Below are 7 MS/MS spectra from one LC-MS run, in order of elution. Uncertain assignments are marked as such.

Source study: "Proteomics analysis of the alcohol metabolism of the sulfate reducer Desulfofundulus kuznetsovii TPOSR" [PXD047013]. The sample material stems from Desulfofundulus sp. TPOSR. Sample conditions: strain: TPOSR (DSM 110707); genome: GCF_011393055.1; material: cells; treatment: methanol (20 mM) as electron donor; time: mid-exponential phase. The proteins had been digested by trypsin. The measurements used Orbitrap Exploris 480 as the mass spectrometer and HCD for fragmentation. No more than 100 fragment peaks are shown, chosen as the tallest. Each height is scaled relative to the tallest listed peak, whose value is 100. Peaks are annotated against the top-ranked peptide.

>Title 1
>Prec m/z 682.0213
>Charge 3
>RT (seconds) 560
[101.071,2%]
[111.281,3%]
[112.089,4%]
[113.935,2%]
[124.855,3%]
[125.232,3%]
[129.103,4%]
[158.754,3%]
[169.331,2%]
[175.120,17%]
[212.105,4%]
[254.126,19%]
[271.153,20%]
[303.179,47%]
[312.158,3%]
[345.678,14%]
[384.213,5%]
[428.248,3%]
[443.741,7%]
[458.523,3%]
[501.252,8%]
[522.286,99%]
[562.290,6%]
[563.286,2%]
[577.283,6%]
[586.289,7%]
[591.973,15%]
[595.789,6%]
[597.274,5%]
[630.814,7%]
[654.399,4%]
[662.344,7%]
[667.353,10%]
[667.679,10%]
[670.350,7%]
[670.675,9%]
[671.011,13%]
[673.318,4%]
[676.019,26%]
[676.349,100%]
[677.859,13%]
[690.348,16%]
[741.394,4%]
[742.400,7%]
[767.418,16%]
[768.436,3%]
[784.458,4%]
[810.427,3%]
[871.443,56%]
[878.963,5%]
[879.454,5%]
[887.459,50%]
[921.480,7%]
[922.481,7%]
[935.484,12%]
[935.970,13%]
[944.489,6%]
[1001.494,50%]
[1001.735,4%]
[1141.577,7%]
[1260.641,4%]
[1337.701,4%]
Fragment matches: 175.12 y(1) +R | 522.29 y(10)^2 | 677.86 y(13)^2 +PVD | 810.43 y(15)^2 +HQ | 887.46 y(17)^2 +PG | 591.97 y(17)^3 | 271.15 b(2) +NR | 562.29 b(5) +PGH | 690.35 b(6) +Q | 345.68 b(6)^2 | 443.74 b(8)^2 +PV | 1001.49 b(9) +D | 501.25 b(9)^2 | 935.48 b(18)^2 | 1141.58 y(11)-NH3 | 1337.70 y(13)-NH3 | 254.13 b(2)-NH3 | 673.32 b(6)-NH3 | 676.02 precursor-H2O^3 | 676.35 precursor-NH3^3 | 312.16 int PVD | 101.07 immonium Q | 112.09 immonium R-NH3
Top candidate: NRPGHQPVDSAAPLRN[Deamidated]GTR
Estimated confidence: 70%
Also possible: none

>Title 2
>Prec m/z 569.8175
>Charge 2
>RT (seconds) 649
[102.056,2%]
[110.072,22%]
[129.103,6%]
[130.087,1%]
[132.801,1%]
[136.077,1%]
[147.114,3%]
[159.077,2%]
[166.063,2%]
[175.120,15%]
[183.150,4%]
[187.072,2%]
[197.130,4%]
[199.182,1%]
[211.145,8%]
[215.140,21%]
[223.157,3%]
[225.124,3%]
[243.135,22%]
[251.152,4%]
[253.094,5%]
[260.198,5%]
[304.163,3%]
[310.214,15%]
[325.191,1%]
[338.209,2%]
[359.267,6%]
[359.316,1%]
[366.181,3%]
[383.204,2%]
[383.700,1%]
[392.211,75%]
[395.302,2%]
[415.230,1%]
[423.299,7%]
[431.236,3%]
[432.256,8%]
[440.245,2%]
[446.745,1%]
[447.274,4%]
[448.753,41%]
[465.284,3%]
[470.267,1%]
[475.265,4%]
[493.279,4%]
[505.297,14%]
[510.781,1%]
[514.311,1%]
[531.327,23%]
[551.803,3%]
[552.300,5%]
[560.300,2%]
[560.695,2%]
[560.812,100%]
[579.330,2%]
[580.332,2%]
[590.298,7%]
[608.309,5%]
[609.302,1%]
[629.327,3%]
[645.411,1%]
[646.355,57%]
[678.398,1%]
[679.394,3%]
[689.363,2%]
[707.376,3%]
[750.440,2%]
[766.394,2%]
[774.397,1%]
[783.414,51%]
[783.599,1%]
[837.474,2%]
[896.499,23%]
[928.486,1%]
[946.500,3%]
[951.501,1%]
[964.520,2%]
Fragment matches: 175.12 y(1) +R | 304.16 y(2) +E | 432.26 y(3) +K | 531.33 y(4) +V | 646.36 y(5) +D | 783.41 y(6) +H | 392.21 y(6)^2 | 896.50 y(7) +L | 448.75 y(7)^2 | 505.30 y(8)^2 +L | 243.14 b(2) +EL | 493.28 b(4) +LH | 608.31 b(5) +D | 707.38 b(6) +V | 964.52 b(8) +KE | 415.23 y(3)-NH3 | 629.33 y(5)-NH3 | 766.39 y(6)-NH3 | 383.20 y(6)-H2O^2 | 383.70 y(6)-NH3^2 | 440.25 y(7)-NH3^2 | 225.12 b(2)-H2O | 338.21 b(3)-H2O | 475.27 b(4)-H2O | 590.30 b(5)-H2O | 689.36 b(6)-H2O | 946.50 b(8)-H2O | 102.06 a(1) | 215.14 a(2) | 465.28 a(4) | 560.81 precursor-H2O^2 | 223.16 int LH-CO | 251.15 int LH | 253.09 int HD | 366.18 int LHD | 110.07 immonium H
Top candidate: ELLHDVKER
Estimated confidence: 99%
Also possible: none

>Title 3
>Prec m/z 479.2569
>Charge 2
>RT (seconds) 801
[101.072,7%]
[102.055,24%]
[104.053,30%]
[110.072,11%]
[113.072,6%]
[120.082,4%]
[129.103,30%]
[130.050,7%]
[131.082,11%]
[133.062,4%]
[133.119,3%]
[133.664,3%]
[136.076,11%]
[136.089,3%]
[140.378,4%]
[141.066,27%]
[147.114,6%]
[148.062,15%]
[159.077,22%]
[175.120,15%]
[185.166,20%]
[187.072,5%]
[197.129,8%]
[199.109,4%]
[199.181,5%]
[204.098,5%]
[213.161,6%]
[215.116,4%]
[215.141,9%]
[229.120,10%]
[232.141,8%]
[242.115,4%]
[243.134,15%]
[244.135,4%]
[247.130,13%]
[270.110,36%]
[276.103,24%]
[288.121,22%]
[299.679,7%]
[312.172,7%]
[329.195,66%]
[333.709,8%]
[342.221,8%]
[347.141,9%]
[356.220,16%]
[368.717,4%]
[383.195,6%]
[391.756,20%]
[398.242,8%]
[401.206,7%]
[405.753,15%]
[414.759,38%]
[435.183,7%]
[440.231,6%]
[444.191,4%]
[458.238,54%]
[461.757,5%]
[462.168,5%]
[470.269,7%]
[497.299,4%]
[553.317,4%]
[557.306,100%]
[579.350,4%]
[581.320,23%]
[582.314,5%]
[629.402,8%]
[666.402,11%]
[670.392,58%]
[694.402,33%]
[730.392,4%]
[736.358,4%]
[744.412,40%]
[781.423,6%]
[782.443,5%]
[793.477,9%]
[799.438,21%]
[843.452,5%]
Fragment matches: 175.12 y(1) +R | 232.14 y(2) +G | 329.20 y(3) +P | 458.24 y(4) +E | 557.31 y(5) +V | 670.39 y(6) +L | 799.44 y(7) +E | 159.08 b(2) +GT | 288.12 b(3) +E | 401.21 b(4) +L | 215.12 y(2)-NH3 | 312.17 y(3)-NH3 | 440.23 y(4)-H2O | 781.42 y(7)-H2O | 141.07 b(2)-H2O | 270.11 b(3)-H2O | 383.20 b(4)-H2O | 131.08 a(2) | 185.17 int LV-CO | 213.16 int LV | 215.14 int EL-CO | 229.12 int VE | 243.13 int EL | 102.06 immonium E
Top candidate: GTELVEPGR
Estimated confidence: 99%
Also possible: none

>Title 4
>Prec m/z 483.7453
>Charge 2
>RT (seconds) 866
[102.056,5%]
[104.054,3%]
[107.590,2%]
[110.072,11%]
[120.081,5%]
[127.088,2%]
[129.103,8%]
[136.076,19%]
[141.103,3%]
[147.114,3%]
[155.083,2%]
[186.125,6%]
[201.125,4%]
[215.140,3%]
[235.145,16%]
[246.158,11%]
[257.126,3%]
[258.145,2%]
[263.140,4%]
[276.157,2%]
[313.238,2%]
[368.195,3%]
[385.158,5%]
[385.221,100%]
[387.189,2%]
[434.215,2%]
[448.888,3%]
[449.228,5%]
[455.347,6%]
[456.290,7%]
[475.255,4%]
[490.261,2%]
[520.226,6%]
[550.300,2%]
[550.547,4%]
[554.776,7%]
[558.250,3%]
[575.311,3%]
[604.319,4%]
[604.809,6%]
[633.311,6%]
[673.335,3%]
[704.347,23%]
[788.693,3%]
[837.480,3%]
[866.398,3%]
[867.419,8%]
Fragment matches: 147.11 y(1) +K | 276.16 y(2) +E | 520.23 y(4) +DE | 633.31 y(5) +I | 704.35 y(6) +A | 867.42 y(7) +Y | 434.22 y(7)^2 | 263.14 b(2) +VY | 129.10 y(1)-H2O | 258.15 y(2)-H2O | 387.19 y(3)-H2O | 235.15 a(2) | 102.06 immonium E | 136.08 immonium Y
Top candidate: VYAIDEEK
Estimated confidence: 99%
Also possible: none

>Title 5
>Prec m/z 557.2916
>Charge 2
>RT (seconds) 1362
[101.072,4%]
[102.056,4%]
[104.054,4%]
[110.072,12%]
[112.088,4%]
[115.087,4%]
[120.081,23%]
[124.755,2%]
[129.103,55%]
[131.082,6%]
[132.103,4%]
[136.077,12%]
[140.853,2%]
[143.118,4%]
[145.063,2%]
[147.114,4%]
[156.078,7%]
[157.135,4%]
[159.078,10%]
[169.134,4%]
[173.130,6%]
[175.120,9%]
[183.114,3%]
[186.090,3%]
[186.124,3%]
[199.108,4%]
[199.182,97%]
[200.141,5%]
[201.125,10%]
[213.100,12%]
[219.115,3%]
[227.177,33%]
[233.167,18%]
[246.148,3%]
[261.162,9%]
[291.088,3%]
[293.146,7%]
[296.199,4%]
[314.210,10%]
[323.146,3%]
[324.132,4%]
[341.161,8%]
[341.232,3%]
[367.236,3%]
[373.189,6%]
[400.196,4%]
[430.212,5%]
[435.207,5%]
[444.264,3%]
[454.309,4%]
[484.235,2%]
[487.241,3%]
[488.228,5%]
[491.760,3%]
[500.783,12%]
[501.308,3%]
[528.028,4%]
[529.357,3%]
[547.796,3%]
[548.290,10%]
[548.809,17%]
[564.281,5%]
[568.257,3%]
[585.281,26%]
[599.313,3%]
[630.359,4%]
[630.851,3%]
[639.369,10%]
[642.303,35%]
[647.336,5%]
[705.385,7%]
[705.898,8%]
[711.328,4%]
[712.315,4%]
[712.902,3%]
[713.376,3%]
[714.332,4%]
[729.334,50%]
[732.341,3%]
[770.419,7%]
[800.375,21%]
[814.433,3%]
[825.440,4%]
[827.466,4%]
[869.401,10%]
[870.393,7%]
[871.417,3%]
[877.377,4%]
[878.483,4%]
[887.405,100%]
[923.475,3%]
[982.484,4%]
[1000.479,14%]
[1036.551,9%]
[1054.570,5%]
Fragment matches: 156.08 y(1) +H | 213.10 y(2) +G | 341.16 y(3) +Q | 488.23 y(4) +F | 585.28 y(5) +P | 293.15 y(5)^2 | 642.30 y(6) +G | 729.33 y(7) +S | 800.38 y(8) +A | 887.41 y(9) +S | 1000.48 y(10) +L | 227.18 b(2) +IL | 314.21 b(3) +S | 323.15 y(3)-H2O | 324.13 y(3)-NH3 | 568.26 y(5)-NH3 | 711.33 y(7)-H2O | 712.32 y(7)-NH3 | 869.40 y(9)-H2O | 870.39 y(9)-NH3 | 435.21 y(9)-H2O^2 | 982.48 y(10)-H2O | 296.20 b(3)-H2O | 367.24 b(4)-H2O | 199.18 a(2) | 548.29 precursor-H2O^2 | 131.08 int SA-CO | 145.06 int SG | 159.08 int SA | 173.13 int LS-CO | 183.11 int LS-H2O | 186.09 int QG | 201.13 int LS | 373.19 int PFQ | 430.21 int GPFQ | 101.07 immonium Q | 110.07 immonium H | 120.08 immonium F
Top candidate: ILSASGPFQGH
Estimated confidence: 99%
Also possible: none

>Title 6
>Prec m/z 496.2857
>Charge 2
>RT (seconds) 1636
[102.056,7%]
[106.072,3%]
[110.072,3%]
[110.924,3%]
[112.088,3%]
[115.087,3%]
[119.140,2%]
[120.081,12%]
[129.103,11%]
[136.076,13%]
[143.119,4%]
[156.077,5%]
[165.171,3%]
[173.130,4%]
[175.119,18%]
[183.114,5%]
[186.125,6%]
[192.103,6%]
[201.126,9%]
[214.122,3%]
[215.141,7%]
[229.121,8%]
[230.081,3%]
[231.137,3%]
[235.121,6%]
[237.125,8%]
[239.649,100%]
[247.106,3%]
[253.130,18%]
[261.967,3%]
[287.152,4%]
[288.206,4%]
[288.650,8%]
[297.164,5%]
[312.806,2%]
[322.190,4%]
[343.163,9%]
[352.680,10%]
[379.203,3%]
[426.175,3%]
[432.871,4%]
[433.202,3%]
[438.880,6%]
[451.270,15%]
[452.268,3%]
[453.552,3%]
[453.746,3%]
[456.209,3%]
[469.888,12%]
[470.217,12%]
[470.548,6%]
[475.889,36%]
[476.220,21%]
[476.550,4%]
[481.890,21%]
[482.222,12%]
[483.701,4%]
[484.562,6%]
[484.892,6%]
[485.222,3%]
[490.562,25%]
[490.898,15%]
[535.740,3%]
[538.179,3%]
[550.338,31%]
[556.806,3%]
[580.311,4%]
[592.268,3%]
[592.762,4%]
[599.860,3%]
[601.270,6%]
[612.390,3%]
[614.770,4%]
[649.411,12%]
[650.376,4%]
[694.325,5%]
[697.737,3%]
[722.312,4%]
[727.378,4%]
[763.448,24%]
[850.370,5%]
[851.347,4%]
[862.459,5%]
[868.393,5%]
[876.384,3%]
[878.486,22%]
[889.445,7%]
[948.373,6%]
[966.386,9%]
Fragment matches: 288.21 y(2) +RL | 451.27 y(3) +Y | 550.34 y(4) +V | 649.41 y(5) +V | 763.45 y(6) +N | 878.49 y(7) +D | 229.12 b(2) +LD | 343.16 b(3) +N | 201.13 a(2) | 112.09 immonium R-NH3 | 136.08 immonium Y
Top candidate: LDNVVYRL
Estimated confidence: 99%
Also possible: none

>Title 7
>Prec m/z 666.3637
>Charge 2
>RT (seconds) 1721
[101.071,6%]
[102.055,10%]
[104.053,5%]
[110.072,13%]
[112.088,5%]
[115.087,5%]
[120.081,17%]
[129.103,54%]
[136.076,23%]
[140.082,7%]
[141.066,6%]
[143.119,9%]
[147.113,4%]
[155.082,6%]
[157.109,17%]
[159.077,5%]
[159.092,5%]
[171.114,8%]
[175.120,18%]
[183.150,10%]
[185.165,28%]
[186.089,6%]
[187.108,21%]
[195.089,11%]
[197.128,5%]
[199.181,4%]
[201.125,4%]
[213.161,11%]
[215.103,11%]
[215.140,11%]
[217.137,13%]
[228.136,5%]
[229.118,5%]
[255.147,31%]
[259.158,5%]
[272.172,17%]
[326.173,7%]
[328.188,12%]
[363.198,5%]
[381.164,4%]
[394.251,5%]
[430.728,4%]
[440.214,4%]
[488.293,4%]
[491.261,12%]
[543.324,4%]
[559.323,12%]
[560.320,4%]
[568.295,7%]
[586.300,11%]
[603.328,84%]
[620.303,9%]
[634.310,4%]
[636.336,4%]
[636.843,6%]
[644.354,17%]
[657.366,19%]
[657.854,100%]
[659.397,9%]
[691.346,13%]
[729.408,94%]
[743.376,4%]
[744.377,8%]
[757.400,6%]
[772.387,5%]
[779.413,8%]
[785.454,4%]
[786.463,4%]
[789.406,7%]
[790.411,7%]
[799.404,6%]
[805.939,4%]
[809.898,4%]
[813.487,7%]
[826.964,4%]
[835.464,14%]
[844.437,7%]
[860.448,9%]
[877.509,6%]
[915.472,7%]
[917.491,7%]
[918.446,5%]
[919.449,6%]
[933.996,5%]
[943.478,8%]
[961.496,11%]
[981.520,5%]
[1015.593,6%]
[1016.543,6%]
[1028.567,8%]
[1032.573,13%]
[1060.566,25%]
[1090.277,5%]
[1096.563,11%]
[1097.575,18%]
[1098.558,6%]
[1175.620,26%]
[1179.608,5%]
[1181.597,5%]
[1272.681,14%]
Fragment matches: 175.12 y(1) +R | 272.17 y(2) +P | 543.32 y(5) +ATV | 729.41 y(6) +W | 844.44 y(7) +D | 915.47 y(8) +A | 1028.57 y(9) +L | 1175.62 y(10) +F | 488.29 b(4) | 603.33 b(5) +D | 789.41 b(6) +W | 860.45 b(7) +A | 430.73 b(7)^2 | 961.50 b(8) +T | 1060.57 b(9) +V | 157.11 y(1)-H2O | 255.15 y(2)-NH3 | 586.30 b(5)-NH3 | 772.39 b(6)-NH3 | 943.48 b(8)-H2O | 1032.57 a(9) | 657.37 precursor-H2O^2 | 657.85 precursor-NH3^2 | 197.13 int VP | 201.13 int TV | 112.09 immonium R-NH3 | 120.08 immonium F | 159.09 immonium W | 790.41 b(6) M+1
Top candidate: RFLADWATVPR
Estimated confidence: 90%
Also possible: none